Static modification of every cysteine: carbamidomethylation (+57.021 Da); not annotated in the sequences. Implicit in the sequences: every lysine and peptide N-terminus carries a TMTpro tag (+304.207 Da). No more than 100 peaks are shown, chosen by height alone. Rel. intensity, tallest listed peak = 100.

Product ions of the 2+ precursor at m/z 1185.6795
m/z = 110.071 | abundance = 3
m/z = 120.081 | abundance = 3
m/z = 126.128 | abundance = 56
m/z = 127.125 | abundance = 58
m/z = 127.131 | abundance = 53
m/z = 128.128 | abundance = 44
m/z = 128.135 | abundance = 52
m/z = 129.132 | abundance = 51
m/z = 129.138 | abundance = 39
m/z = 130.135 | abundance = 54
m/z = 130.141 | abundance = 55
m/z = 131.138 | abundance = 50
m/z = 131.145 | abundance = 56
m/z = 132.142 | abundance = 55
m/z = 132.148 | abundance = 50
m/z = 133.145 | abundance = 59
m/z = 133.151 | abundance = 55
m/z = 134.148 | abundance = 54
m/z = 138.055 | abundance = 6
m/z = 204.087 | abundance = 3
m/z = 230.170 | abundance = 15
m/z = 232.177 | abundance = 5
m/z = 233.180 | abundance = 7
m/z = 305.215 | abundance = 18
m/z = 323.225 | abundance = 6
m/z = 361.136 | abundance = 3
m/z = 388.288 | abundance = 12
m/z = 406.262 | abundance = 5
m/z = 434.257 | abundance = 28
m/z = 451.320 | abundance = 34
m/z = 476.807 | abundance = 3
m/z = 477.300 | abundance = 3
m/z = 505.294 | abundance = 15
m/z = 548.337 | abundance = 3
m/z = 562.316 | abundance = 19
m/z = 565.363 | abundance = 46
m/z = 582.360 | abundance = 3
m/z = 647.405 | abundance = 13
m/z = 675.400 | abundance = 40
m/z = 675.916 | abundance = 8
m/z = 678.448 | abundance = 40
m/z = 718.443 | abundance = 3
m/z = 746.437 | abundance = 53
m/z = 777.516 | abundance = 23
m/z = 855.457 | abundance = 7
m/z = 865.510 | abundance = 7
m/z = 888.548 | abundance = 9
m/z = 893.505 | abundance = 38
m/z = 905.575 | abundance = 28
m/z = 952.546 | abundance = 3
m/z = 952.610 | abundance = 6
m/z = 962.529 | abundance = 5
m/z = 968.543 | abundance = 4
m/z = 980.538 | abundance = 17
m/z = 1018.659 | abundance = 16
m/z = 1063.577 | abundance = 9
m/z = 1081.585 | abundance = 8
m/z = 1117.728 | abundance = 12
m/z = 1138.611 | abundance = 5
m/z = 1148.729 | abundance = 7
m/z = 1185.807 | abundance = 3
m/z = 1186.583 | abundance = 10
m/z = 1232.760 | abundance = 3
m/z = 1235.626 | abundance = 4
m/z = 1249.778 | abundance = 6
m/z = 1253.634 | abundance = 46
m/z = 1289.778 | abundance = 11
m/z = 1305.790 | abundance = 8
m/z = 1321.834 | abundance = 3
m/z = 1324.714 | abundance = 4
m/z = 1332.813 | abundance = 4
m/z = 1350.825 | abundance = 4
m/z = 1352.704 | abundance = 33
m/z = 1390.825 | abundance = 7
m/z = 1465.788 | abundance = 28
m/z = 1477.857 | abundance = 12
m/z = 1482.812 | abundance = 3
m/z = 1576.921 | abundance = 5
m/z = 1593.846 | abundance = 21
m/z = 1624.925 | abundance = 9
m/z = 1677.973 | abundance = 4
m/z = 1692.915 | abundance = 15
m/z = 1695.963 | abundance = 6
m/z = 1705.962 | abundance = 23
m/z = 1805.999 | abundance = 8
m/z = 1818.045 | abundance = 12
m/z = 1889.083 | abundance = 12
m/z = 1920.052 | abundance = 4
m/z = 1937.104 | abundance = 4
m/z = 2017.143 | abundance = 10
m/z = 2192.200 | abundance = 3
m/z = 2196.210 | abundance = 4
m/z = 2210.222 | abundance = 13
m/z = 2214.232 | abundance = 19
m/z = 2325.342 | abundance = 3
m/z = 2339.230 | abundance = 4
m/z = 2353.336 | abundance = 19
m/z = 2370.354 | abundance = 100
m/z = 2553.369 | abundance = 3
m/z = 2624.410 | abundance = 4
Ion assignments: 451.320 y1 +K | 565.363 y2 +N | 678.448 y3 +I | 777.516 y4 +V | 905.575 y5 +Q | 1018.659 y6 +I | 1117.728 y7 +V | 1232.760 y8 +D | 1289.778 y9 +G | 1390.825 y10 +T | 1477.857 y11 +S | 1624.925 y12 +F | 1695.963 y13 +A | 1937.104 y16 +AGL | 434.257 b1 +E | 505.294 b2 +A | 562.316 b3 +G | 675.400 b4 +L | 746.437 b5 +A | 893.505 b6 +F | 980.538 b7 +S | 1081.585 b8 +T | 1138.611 b9 +G | 1253.634 b10 +D | 1352.704 b11 +V | 1465.788 b12 +I | 1593.846 b13 +Q | 1692.915 b14 +V | 1805.999 b15 +I | 1920.052 b16 +N | 548.337 y2-NH3 | 888.548 y5-NH3 | 962.529 b7-H2O | 1063.577 b8-H2O | 1235.626 b10-H2O | 406.262 a1 | 477.300 a2 | 647.405 a4 | 718.443 a5 | 865.510 a6 | 952.546 a7 | 1324.714 a11 | 2370.354 p | 361.136 int STGD | 120.081 F immonium | 305.215 tag ion | 126.128 reporter ion | 127.125 reporter ion | 127.131 reporter ion | 128.128 reporter ion | 128.135 reporter ion | 129.132 reporter ion | 129.138 reporter ion | 130.135 reporter ion | 130.141 reporter ion | 131.138 reporter ion | 131.145 reporter ion | 132.142 reporter ion | 132.148 reporter ion | 133.145 reporter ion | 133.151 reporter ion | 134.148 reporter ion
ID: EAGLAFSTGDVIQVINK (confidence 0.99)
PTMs: only the fixed ones
Molecular formula: C94[13C]14H178N22[15N]4O32
Monoisotopic mass: 2369.3452 Da
Intensity explained: 86%
Bonds covered: 16 of 16
Measured neutral mass: 2369.344 Da
Stretches of unproven order: none

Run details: The sample derives from Rattus norvegicus. Conditions of this sample: material: hippocampus; time: young adult (8 weeks old at start); tmt mix: ethanol gavage and water gavage rats; fraction: 6. Protease used: trypsin. MS instrument: Q Exactive HF.